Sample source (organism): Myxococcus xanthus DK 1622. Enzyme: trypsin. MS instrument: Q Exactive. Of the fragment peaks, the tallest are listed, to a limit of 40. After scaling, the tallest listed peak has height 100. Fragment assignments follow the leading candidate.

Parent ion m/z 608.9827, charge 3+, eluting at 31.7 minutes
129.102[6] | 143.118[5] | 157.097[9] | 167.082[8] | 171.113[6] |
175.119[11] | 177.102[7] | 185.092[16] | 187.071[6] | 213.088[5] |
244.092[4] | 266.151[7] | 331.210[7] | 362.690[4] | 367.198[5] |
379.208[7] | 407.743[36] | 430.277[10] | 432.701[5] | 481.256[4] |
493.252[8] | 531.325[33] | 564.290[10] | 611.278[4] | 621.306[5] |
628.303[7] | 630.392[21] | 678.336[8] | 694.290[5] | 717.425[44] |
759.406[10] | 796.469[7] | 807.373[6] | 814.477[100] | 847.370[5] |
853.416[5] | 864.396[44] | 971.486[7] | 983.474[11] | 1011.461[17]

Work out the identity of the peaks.
mz,ion
814.477,y8
717.425,y7
864.396,b10
407.743,y8^2+
531.325,y5
630.392,y6
1011.461,b11
185.092,internal PS
175.119,y1
983.474,a11
564.290,b6
430.277,y4
157.097,internal VG
167.082,internal PS-H2O
493.252,b5
678.336,b8
331.210,y3
796.469,y8-H2O
379.208,b4
807.373,b9
187.071,internal GE
129.102,internal VG-CO
171.113,b2
432.701,b10^2+
847.370,b10-NH3
621.306,b7
143.118,a2
244.092,internal GGE

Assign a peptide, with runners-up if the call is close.
VAAHNAGGEGFPSVTVGVR
Confidence in the match: 0.99

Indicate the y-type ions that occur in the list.
y1, y3, y4, y5, y6, y7 and y8.

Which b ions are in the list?
b2, b4, b5, b6, b7, b8, b9, b10 and b11.

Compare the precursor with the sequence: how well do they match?
We calculate m/z 608.9832, so the error is -0.9 ppm.

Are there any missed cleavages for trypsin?
None were missed.